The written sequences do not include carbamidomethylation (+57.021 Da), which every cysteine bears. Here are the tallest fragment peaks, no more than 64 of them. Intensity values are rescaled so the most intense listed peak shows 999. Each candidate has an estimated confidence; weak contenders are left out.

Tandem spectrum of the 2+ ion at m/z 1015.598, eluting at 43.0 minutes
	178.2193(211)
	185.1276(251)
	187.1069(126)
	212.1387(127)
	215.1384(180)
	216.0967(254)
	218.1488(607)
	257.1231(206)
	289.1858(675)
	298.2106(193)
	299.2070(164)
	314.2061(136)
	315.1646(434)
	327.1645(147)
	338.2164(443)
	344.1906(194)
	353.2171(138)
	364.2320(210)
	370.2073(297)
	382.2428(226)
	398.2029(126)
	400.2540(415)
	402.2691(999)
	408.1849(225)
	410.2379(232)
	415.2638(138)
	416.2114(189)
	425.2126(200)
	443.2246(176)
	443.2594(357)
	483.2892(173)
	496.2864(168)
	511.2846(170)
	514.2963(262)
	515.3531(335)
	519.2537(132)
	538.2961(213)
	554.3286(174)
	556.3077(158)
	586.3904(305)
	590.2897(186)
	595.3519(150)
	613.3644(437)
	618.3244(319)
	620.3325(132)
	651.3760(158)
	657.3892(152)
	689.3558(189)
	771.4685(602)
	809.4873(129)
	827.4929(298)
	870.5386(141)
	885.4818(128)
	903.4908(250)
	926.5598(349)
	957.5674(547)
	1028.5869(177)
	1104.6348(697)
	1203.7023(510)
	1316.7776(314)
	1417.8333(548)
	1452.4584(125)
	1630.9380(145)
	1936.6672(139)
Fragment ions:
- y2, 218.1488
- y3, 289.1858
- y4, 402.2691
- y5, 515.3531
- y6, 586.3904
- y8, 771.4685
- y9, 870.5386
- y10, 957.5674
- y11, 1104.6348
- y12, 1203.7023
- y14, 1417.8333
- y16, 1630.9380
- b3, 299.2070
- b4, 400.2540
- b5, 514.2963
- b6, 613.3644
- b8, 827.4929
- b9, 926.5598
- b4-H2O, 382.2428
- b5-H2O, 496.2864
- b6-H2O, 595.3519
- b8-H2O, 809.4873
- int. AI, 185.1276
- int. SV, 187.1069
- int. TL, 215.1384
- int. TN, 216.0967
- int. GQA, 257.1231
- int. AIL, 298.2106
- int. VTL, 314.2061
- int. TNV, 315.1646
- int. KTN, 344.1906
- int. GQAI, 370.2073
- int. TNVT, 416.2114
- int. KTNV, 443.2594
Ranking:
1) GIKTNVTLVFSVGQAILAAK 99%
Modifications: none; Chemical formula: C93H160N24O26; Matched intensity: 67%; Protein match: Probable transaldolase (tal, A5FB46); Protein positions: 105-124; Order taken from the database: G1-K3, T7-L8, G13-Q14, A19-K20

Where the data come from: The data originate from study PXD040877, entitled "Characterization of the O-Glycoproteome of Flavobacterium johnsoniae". The origin of the sample is Flavobacterium johnsoniae UW101. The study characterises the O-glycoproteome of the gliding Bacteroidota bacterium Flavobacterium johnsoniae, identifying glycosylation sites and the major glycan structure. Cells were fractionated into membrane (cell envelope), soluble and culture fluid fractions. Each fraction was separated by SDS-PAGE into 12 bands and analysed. Experimental condition: strain: UW101; material: soluble fraction; extract: SDS-PAGE gel bands, trypsin digest. Proteolysis was carried out with trypsin. Acquisition instrument: Orbitrap Fusion Lumos.